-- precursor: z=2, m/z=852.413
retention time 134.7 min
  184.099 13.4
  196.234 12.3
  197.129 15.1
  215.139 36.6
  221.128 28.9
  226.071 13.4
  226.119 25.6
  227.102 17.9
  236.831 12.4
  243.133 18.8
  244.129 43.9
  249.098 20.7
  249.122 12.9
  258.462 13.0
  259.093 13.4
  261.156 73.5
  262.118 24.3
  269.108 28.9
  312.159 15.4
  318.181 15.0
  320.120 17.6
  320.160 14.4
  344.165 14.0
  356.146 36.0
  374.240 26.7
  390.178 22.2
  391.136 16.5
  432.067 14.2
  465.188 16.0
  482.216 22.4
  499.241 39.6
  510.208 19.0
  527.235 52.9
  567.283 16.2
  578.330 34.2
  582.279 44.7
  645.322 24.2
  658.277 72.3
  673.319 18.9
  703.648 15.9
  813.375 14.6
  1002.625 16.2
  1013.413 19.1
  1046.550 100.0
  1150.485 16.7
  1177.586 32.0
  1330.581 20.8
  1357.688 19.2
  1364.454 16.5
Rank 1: FNQHMPEEIGFINK
How sure: 99%
Modifications: none
Calculated mass: 1702.8137 Da
Share of listed intensity explained: 61%
Bonds covered: 8 of 13
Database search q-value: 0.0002
From protein: DNA-directed RNA polymerase subunit beta' (rpoC, Q8KG14)
Location: 639-652
Species: Chlorobaculum tepidum
Measured neutral mass: 1702.811 Da
Peptide ends: one end was not made by the enzyme
Stretches of unproven order: F1-N2, P6-E8, G10-F11, N13-K14
Matched peaks: 261.156 (y2 +NK) | 374.240 (y3 +I) | 578.330 (y5 +GF) | 1046.550 (y9) | 1177.586 (y10 +M) | 262.118 (b2 +FN) | 390.178 (b3 +Q) | 527.235 (b4 +H) | 658.277 (b5 +M) | 1013.413 (b8 +PEE) | 1330.581 (b11 +IGF) | 244.129 (y2-17) | 510.208 (b4-17) | 499.241 (a4) | 215.139 (int EI-28) | 227.102 (int PE) | 243.133 (int EI) | 259.093 (int EE) | 269.108 (int HM) | 318.181 (int IGF) | 356.146 (int PEE) | 673.319 (int PEEIGF)

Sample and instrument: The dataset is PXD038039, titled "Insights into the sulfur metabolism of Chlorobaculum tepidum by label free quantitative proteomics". Sample from Chlorobaculum tepidum TLS. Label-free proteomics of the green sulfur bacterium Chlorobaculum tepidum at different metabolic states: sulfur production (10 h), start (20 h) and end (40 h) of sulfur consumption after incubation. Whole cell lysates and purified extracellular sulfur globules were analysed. Recorded for this sample: material: whole cell lysate; time: 20 hours post incubation. Proteolysis: trypsin. These are HCD spectra.